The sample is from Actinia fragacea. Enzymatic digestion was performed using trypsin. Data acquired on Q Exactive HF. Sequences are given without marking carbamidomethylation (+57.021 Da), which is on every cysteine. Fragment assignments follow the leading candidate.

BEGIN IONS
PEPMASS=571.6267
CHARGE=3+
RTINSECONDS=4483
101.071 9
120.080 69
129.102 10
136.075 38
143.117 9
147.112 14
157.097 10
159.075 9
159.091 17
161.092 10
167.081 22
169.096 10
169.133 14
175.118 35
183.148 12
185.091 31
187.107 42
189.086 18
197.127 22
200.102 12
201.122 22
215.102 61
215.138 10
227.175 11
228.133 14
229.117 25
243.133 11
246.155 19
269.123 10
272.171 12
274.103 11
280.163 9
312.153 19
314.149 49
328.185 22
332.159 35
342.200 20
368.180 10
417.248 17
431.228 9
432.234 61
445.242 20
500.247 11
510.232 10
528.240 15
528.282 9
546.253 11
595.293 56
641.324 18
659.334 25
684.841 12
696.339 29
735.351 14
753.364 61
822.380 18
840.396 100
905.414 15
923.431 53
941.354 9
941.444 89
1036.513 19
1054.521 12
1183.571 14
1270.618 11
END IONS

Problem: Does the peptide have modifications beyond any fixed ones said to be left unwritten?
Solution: No modifications to list.

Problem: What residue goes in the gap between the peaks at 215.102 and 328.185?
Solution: Measured gap 113.083 versus residue mass 113.084: a match to leucine or isoleucine (L/I).

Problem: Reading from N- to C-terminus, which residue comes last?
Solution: Arginine, R.

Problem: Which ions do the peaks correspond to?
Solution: 175.118: y1 | 246.155: y2 | 432.234: y3 | 595.293: y4 | 696.339: y5 | 753.364: y6 | 840.396: y7 | 941.444: y8 | 1054.521: y9 | 215.102: b2 | 328.185: b3 | 659.334: b6 | 735.351: y6-H2O | 368.180: y6-H2O²⁺ | 822.380: y7-H2O | 923.431: y8-H2O | 1036.513: y9-H2O | 1270.618: y11-H2O | 641.324: b6-H2O | 187.107: a2 | 157.097: int(PS-CO) | 159.075: int(GT) | 161.092: int(TS-CO) | 167.081: int(PS-H2O) | 185.091: int(PS) | 189.086: int(TS) | 197.127: int(LT-H2O) | 201.122: int(DL-CO) | 215.138: int(LT) | 229.117: int(DL) | 314.149: int(PSF-H2O) | 332.159: int(PSF) | 445.242: int(LPSF) | 120.080: immonium F | 136.075: immonium Y | 159.091: immonium W

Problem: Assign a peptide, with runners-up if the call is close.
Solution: VDLPSFLTSGTYWAR
Confidence in the match: 99%

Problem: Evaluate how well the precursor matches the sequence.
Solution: Using the theoretical m/z of 571.6263, one obtains an error of +0.8 ppm.